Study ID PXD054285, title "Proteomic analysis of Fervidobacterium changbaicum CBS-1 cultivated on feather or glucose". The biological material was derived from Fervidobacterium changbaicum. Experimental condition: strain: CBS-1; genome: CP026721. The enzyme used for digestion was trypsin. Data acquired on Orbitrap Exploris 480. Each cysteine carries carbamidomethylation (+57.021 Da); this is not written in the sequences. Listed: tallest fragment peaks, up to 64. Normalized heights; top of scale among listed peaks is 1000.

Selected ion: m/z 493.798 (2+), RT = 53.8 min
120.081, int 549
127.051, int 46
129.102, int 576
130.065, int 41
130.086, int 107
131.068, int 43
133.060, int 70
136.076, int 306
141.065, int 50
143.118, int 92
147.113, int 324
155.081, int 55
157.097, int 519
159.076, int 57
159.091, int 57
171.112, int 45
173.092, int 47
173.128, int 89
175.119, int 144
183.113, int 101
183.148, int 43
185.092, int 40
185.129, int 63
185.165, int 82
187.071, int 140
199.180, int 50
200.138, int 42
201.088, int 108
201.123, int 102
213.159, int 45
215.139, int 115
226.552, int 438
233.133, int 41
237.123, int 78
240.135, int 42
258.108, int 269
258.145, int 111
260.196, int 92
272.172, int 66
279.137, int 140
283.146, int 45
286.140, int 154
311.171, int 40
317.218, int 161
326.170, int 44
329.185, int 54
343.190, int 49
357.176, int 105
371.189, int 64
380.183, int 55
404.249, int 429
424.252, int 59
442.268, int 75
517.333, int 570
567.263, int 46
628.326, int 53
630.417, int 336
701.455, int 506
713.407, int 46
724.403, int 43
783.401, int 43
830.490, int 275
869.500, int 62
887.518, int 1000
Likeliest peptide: VGEAIISGIK
Estimated confidence: high, 99%
Mods: none | Share of listed intensity explained: 67% | Backbone bonds with an ion: 9 of 9 | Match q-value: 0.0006 | Taxon: Fervidobacterium changbaicum | Observed mass: 985.581 Da | Order not fixed by the main ion series: none
Explained peaks: 129.10 [a2], 130.09 [y1-NH3], 143.12 [internal GI-CO], 147.11 [y1], 157.10 [b2], 159.08 [internal GE-CO], 171.11 [internal GI], 173.09 [internal EA-CO], 173.13 [internal IS-CO], 183.11 [internal IS-H2O], 185.13 [internal AI], 187.07 [internal GE], 201.09 [internal EA], 201.12 [internal IS], 258.11 [internal GEA], 258.15 [a3], 260.20 [y2], 286.14 [b3], 317.22 [y3], 357.18 [b4], 371.19 [internal GEAI], 404.25 [y4], 517.33 [y5], 630.42 [y6], 701.46 [y7], 830.49 [y8], 869.50 [y9-H2O], 887.52 [y9]